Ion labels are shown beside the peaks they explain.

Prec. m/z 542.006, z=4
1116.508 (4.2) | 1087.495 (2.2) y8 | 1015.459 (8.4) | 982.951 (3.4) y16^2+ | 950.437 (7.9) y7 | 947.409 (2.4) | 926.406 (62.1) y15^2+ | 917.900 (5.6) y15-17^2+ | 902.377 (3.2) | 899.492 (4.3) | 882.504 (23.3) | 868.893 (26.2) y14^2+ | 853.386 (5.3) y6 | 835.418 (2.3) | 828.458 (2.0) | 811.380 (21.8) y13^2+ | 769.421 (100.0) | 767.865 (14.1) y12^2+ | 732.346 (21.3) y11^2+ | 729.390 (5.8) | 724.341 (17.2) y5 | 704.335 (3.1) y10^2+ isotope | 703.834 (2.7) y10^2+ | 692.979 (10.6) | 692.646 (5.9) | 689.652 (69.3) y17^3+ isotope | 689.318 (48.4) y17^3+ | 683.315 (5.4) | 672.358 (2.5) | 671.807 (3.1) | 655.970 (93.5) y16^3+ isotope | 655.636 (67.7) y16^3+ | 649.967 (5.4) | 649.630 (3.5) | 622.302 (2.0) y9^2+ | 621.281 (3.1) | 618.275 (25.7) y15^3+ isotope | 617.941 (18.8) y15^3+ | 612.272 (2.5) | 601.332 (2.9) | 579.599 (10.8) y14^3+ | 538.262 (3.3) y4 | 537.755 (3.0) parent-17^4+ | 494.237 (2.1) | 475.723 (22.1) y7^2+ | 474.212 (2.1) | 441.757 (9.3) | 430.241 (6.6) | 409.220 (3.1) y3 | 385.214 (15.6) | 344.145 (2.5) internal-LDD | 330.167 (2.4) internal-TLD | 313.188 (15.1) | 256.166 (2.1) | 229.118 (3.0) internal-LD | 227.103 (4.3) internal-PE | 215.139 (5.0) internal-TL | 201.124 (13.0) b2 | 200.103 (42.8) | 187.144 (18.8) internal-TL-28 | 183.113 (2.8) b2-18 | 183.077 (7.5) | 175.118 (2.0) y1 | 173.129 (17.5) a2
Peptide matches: {"VTLDDSAGYRHPEWEAYR": "very strong, 99%"}
Elemental formula: C96H137N27O31 | Calculated monoisotopic mass: 2163.9974 Da | Intensity explained: 68% | Bonds covered: 16 of 17 | Source protein: Succinate--CoA ligase [ADP-forming] subunit beta (sucC, A0A0D8FTE7) | Measured neutral mass: 2163.995 Da | Order not fixed by the main ion series: A16-Y17
Probably co-isolated: ALAVQSLEPR/2 at m/z 542.31, with b3 256.17 | y5 601.33 | y6 729.39 | y7 828.46 | y8 899.49

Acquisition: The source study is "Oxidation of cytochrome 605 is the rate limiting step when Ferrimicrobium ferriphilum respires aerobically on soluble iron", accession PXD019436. Taxon: Ferrimicrobium acidiphilum DSM 19497. Experimental condition: strain: DSM 19497; material: cells. Cleaved with trypsin. Precursors were fragmented using HCD; instrument: Orbitrap Fusion.